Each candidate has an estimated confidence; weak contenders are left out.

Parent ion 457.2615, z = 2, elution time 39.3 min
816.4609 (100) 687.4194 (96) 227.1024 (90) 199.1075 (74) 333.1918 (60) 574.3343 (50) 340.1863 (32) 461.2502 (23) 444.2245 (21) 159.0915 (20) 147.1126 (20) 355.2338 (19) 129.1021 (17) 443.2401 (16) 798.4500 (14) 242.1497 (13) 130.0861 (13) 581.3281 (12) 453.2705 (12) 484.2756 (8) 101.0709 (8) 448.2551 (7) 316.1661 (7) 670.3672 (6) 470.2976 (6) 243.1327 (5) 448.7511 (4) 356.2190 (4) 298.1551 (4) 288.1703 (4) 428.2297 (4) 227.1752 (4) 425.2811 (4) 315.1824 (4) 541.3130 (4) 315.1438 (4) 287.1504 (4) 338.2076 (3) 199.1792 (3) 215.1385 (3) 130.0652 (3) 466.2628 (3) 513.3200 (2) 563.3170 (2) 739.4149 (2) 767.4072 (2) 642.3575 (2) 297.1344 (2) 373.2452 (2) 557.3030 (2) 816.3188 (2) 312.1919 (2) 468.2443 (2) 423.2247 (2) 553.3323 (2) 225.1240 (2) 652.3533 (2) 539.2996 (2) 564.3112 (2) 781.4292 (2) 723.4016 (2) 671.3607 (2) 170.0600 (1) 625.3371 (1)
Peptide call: LEIPQASR
Estimated confidence: highly likely, 90%
Lower-ranked matches: none
Theoretical neutral mass: 912.5029 Da; Precursor error: +6.1 ppm; Matched intensity: 27%; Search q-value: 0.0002; Protein's organism: Akkermansia muciniphila; Measured neutral mass: 912.508 Da; Residues whose order the peaks leave open: L1-E2, A6-R8
Fragment matches: 101.0709 (Imm-Q) | 215.1385 (a2) | 225.1240 (b2-H2O) | 243.1327 (b2) | 315.1824 (y3-H2O) | 316.1661 (y3-NH3) | 333.1918 (y3) | 338.2076 (b3-H2O) | 340.1863 (internal-EIP) | 356.2190 (b3) | 443.2401 (y4-H2O) | 444.2245 (y4-NH3) | 448.2551 (parent-H2O++) | 448.7511 (parent-NH3++) | 453.2705 (b4) | 461.2502 (y4) | 468.2443 (internal-EIPQ) | 553.3323 (a5) | 563.3170 (b5-H2O) | 564.3112 (b5-NH3) | 581.3281 (b5)

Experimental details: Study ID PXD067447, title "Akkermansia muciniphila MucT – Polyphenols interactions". Biological source: Akkermansia muciniphila ATCC BAA-835. The digestion used trypsin. Acquisition: HCD on Orbitrap Exploris 480.